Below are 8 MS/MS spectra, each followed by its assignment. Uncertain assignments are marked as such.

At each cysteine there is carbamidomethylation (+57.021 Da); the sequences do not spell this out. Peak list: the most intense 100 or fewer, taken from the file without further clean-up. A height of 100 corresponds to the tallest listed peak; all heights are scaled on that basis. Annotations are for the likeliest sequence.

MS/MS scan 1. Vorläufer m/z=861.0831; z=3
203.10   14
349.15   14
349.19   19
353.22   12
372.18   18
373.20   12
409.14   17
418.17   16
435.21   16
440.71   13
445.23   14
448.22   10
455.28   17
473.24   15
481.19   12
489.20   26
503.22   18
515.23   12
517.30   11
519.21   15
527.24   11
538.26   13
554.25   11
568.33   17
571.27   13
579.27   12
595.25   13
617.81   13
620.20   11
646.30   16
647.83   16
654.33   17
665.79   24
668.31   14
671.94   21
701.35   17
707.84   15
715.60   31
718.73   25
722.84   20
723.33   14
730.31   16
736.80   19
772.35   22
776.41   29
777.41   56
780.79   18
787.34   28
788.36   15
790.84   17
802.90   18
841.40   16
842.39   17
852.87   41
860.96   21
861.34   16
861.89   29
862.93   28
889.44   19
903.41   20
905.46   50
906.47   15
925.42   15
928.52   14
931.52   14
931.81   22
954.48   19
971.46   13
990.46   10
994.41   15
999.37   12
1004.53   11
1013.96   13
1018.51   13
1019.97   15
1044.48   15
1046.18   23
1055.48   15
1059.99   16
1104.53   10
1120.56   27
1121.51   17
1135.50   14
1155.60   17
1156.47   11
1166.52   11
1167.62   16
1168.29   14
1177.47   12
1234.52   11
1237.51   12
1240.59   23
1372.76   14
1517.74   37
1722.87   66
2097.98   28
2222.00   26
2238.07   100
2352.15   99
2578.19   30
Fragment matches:
* 517.30 = y(4)
* 776.41 = y(7) +TGT
* 905.46 = y(8) +E
* 1004.53 = y(9) +V
* 2238.07 = y(19)
* 1240.59 = y(21)^2 +EI
* 445.23 = b(4)
* 788.36 = b(7) +DDL
* 925.42 = b(8) +H
* 903.41 = b(15)^2
* 1059.99 = y(18)-H2O^2
* 722.84 = b(12)-H2O^2
* 723.33 = b(12)-NH3^2
* 203.10 = a(2)
Sequences that fit: {"TEITDDLHFYVQDVETGTQLEK": "more likely than not"}

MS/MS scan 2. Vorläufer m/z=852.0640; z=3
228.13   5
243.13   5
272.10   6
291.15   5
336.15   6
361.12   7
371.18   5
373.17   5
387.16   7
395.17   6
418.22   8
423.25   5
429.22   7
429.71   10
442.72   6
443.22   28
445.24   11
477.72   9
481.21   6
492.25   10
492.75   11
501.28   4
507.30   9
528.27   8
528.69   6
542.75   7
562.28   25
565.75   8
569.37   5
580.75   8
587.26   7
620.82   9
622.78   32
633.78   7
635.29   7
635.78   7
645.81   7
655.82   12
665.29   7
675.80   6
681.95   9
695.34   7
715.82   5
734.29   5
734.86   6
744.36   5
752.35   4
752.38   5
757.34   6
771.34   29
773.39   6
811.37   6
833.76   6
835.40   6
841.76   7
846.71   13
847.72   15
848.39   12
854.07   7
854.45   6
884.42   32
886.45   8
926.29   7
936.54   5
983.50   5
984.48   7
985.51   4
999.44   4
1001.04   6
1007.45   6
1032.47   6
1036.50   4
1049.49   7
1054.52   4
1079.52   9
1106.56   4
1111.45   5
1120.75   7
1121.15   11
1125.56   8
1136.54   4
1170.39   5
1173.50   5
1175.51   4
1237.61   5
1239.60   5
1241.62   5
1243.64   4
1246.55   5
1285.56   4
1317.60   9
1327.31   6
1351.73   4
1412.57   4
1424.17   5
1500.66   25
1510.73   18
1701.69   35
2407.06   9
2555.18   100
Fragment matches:
* 562.28 = y(5)
* 442.72 = y(8)^2 +QGH
* 983.50 = y(9) +V
* 492.25 = y(9)^2
* 1054.52 = y(10) +A
* 1125.56 = y(11) +A
* 1239.60 = y(12) +N
* 655.82 = y(13)^2 +A
* 1510.73 = y(15) +EA
* 771.34 = b(8)
* 884.42 = b(9) +L
* 1173.50 = b(11) +CE
* 1500.66 = b(15)
* 1032.47 = b(21)^2
* 1036.50 = y(10)-H2O
* 371.18 = b(4)-H2O
* 1412.57 = b(14)-NH3
* 492.75 = y(9)^2 13C
Sequences that fit: {"M[+15.9949]VAAAT[-18.0106]NNLCEAANAAVQGHASQEK": "more likely than not"}

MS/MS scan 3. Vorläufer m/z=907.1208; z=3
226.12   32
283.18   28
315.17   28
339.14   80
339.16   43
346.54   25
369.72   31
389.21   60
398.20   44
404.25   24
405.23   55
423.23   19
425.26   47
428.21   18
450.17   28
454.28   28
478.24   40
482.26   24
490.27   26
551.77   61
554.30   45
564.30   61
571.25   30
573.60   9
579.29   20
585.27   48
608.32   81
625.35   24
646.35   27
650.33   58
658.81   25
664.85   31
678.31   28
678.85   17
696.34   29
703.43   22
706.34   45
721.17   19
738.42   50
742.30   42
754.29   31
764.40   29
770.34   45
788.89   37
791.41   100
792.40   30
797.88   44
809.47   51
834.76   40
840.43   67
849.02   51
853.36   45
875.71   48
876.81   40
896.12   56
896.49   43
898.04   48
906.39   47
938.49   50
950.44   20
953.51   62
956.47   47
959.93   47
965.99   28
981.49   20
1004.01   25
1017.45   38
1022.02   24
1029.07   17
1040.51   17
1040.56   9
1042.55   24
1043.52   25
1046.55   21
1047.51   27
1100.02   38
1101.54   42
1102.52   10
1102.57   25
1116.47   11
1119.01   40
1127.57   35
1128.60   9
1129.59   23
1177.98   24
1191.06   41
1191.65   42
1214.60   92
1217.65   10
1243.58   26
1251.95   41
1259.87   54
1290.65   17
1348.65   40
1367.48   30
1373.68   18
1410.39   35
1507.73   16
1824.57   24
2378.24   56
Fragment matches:
* 425.26 = y(3) +HLR
* 554.30 = y(4) +E
* 625.35 = y(5) +A
* 738.42 = y(6) +I
* 369.72 = y(6)^2
* 809.47 = y(7) +A
* 405.23 = y(7)^2
* 896.49 = y(8) +S
* 953.51 = y(9) +G
* 1040.56 = y(10) +S
* 1127.57 = y(11) +S
* 564.30 = y(11)^2
* 1290.65 = y(12) +Y
* 696.34 = y(13)^2 +T
* 339.14 = b(3) +SNH
* 791.41 = b(7)
* 938.49 = b(8) +F
* 1101.54 = b(9) +Y
* 1214.60 = b(10) +L
* 664.85 = b(11)^2 +N
* 608.32 = y(5)-NH3
* 1373.68 = y(13)-H2O
* 956.47 = y(17)-NH3^2
* 706.34 = b(12)-H2O^2
Sequences that fit: {"SNHPEILFYLNTYSSGSAIAEHLR": "almost certain"}
Modified residues: none; Mass error: +0.1 ppm; Taxon: Mus musculus; Residues the ladder does not order: S1-H3, P4-L7, H22-R24

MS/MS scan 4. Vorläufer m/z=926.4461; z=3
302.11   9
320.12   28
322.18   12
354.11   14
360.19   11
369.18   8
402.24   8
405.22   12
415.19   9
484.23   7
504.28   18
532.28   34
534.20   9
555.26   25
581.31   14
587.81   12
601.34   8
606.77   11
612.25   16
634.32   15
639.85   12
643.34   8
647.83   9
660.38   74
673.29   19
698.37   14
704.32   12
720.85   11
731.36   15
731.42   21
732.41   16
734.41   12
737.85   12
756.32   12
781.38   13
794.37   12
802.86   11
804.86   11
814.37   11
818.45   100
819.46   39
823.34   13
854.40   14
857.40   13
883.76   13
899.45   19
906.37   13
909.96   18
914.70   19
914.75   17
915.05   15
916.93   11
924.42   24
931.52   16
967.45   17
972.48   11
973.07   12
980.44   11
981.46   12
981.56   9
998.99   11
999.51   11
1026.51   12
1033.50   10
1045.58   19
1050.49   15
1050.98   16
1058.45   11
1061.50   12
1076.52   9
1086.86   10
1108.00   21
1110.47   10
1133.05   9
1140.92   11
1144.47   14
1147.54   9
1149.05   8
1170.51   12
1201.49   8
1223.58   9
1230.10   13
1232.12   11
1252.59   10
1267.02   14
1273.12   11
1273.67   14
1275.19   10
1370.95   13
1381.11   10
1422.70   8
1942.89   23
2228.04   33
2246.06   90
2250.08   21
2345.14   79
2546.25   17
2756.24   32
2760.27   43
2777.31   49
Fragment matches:
* 322.18 = y(2) +FR
* 660.38 = y(5) +PLQ
* 731.42 = y(6) +A
* 818.45 = y(7) +S
* 931.52 = y(8) +L
* 1045.58 = y(9) +N
* 2246.06 = y(20)
* 2345.14 = y(21) +V
* 1273.12 = y(23)^2 +SI
* 532.28 = b(5)
* 1147.54 = b(10)
* 802.86 = b(15)^2
* 980.44 = b(18)^2 +QNL
* 1108.00 = b(21)^2 +SAP
* 2228.04 = y(20)-H2O
* 302.11 = b(3)-H2O
* 415.19 = b(4)-H2O
* 1942.89 = b(18)-NH3
* 1050.49 = b(20)-H2O^2
* 2777.31 = prec
Sequences that fit: {"TMSIVSYN[+0.9840]HLGNNDGQNLSAPLQFR": "more likely than not", "TMSIVSYNHLGNN[+0.9840]DGQNLSAPLQFR": "less likely", "TMSIVSYNHLGN[+0.9840]NDGQNLSAPLQFR": "less likely"}
Taxon: Mus musculus

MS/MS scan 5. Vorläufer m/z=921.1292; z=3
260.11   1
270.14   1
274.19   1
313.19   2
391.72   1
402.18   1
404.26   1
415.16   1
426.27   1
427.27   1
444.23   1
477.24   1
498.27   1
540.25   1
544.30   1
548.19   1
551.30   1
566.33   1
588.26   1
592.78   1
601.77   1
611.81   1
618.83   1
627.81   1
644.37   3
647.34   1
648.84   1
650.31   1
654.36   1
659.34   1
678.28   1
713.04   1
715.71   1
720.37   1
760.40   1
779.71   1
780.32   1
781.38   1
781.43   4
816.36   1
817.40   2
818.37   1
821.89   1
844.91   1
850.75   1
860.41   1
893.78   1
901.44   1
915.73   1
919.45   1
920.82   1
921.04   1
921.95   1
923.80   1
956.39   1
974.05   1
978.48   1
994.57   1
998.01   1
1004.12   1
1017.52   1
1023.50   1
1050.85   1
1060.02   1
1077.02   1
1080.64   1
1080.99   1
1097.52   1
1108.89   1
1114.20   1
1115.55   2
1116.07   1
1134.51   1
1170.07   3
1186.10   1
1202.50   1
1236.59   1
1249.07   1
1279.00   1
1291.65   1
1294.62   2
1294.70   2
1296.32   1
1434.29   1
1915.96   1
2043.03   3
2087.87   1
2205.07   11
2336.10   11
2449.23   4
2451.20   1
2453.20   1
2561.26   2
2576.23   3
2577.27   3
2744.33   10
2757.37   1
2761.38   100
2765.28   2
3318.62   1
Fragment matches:
* 274.19 = y(2) +VR
* 644.37 = y(5) +LEQ
* 781.43 = y(6) +H
* 618.83 = y(10)^2
* 2205.07 = y(18)
* 2336.10 = y(19) +M
* 2449.23 = y(20) +I
* 2577.27 = y(21) +Q
* 313.19 = b(3) +AIQ
* 426.27 = b(4) +I
* 720.37 = b(6) +MY
* 1116.07 = b(19)^2
* 2761.38 = prec
Sequences that fit: {"AIQIMYQNLQQDGLENVHLEQVR plus a sodium ion in place of a proton (+21.982 Da), site not determined": "about even"}

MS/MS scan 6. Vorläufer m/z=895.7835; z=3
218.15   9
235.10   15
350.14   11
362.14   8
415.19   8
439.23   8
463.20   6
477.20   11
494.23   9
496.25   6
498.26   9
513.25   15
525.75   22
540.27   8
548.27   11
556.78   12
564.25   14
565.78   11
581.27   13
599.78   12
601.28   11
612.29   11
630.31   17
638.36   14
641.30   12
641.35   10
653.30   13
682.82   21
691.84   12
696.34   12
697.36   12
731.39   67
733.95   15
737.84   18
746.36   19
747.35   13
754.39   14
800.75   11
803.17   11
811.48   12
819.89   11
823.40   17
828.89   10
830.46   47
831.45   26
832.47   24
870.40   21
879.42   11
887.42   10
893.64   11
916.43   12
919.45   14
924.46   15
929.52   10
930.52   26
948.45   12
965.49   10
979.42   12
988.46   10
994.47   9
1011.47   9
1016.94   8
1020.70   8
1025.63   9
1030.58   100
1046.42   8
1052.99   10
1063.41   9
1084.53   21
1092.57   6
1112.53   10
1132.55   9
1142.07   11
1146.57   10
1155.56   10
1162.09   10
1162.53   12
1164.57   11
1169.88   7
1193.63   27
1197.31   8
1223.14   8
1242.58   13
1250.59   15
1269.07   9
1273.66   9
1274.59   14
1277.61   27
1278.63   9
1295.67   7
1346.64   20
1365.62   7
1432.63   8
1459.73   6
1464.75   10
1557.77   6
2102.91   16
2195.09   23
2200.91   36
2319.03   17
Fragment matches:
* 218.15 = y(2) +AK
* 731.39 = y(7)
* 830.46 = y(8) +V
* 929.52 = y(9) +V
* 1030.58 = y(10) +T
* 1193.63 = y(11) +Y
* 494.23 = b(4)
* 641.30 = b(5) +F
* 754.39 = b(6) +I
* 565.78 = b(10)^2
* 1277.61 = b(11) +F
* 682.82 = b(12)^2 +S
* 477.20 = b(4)-NH3
* 823.40 = b(7)-H2O
* 924.46 = b(8)-H2O
* 1011.47 = b(9)-H2O
* 1112.53 = b(10)-H2O
* 556.78 = b(10)-H2O^2
* 630.31 = b(11)-H2O^2
* 1346.64 = b(12)-H2O
* 737.84 = b(13)-H2O^2
* 819.89 = b(14)-NH3^2
* 870.40 = b(15)-NH3^2
* 919.45 = b(16)-H2O^2
Sequences that fit: {"Q[+0.9840]IHNFISTSTFSQYTVVDDIAVAK": "about even", "QIHN[+0.9840]FISTSTFSQYTVVDDIAVAK": "about even"}
Taxon: Mus musculus

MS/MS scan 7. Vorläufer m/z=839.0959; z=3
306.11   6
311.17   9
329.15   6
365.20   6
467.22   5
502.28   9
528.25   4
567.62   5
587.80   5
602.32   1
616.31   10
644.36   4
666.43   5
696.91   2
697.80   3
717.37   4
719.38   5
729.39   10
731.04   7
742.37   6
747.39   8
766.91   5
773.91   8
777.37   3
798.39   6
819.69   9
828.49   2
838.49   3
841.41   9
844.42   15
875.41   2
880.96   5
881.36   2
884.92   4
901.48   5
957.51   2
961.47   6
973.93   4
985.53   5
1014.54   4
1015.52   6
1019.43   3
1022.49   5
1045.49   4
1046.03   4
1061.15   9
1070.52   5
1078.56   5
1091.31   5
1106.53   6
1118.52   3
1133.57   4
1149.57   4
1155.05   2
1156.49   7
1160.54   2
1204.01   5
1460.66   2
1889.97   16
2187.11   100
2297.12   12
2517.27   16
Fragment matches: no ion series assigned
Sequences that fit: unknown

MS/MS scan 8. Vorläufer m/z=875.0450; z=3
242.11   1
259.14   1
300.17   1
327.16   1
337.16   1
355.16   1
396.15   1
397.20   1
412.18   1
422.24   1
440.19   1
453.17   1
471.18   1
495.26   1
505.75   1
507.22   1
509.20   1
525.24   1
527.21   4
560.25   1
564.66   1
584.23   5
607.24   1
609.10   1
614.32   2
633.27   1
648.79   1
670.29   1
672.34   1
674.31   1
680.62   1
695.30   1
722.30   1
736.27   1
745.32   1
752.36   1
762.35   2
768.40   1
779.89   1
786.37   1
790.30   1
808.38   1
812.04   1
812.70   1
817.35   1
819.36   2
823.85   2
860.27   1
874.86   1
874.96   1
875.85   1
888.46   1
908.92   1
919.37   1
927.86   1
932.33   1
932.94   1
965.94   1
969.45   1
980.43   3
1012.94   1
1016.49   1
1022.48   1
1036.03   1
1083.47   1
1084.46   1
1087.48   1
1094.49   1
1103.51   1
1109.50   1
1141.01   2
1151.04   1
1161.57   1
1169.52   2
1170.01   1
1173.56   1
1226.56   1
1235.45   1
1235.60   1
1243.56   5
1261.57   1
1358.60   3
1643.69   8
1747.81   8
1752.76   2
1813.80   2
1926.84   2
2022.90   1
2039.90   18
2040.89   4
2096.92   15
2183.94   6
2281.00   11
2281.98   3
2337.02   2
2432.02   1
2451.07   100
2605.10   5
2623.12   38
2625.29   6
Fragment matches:
* 614.32 = y(6)
* 1243.56 = y(12)
* 1358.60 = y(13) +D
* 1643.69 = y(16) +P[+15.9949]GD
* 1813.80 = y(18) +GI
* 1926.84 = y(19) +P[+15.9949]
* 2039.90 = y(20) +P[+15.9949]
* 2096.92 = y(21) +G
* 2183.94 = y(22) +S
* 2281.00 = y(23) +P
* 1141.01 = y(23)^2
* 1169.52 = y(24)^2 +G
* 2451.07 = y(25) +P[+15.9949]
* 527.21 = b(6)
* 584.23 = b(7) +G
* 980.43 = b(11)
* 1083.47 = y(22)-H2O^2
* 509.20 = b(6)-H2O
* 2623.12 = prec
* 242.11 = internal GPS
* 355.16 = internal P[+15.9949]GPS
* 2040.89 = y(20) 13C
Sequences that fit: {"GDP[+15.9949]GPSGP[+15.9949]P[+15.9949]GIP[+15.9949]GDDGERGDDGEVGPR": "about even"}

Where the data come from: The sample comes from Mus musculus. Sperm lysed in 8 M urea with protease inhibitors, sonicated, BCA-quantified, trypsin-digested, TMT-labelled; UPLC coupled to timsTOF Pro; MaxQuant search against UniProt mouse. The protease used was trypsin. The mass spectrometer was timsTOF Pro. Processing: isotope clusters collapsed and converted to charge 1; other peaks left as measured.